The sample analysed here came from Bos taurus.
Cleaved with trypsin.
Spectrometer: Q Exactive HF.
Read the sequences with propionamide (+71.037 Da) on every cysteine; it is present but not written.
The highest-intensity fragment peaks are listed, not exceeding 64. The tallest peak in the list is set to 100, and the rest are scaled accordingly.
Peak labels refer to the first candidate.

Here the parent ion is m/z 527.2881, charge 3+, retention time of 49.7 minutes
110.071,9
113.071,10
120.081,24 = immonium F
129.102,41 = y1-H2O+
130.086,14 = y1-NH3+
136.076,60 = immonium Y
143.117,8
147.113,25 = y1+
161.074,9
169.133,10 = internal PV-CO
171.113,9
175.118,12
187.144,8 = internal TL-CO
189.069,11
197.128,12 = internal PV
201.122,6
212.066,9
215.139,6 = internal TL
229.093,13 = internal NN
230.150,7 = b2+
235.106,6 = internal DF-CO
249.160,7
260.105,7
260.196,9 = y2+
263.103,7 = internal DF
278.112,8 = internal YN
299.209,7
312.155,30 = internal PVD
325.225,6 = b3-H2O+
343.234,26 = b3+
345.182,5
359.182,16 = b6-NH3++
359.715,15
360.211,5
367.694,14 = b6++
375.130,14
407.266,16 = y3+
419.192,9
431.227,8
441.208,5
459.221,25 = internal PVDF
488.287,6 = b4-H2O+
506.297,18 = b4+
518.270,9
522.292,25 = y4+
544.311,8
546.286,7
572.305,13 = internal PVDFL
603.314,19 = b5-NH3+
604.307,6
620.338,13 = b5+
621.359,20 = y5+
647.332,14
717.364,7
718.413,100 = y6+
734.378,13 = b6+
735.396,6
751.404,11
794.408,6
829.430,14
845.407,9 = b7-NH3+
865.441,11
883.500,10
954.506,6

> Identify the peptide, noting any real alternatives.
KTLYNNQPVDFLK
Match probability: 99%

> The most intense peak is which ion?
m/z 718.413 is due to y6+, that is, the last 6 residues (PVDFLK), charge 1+.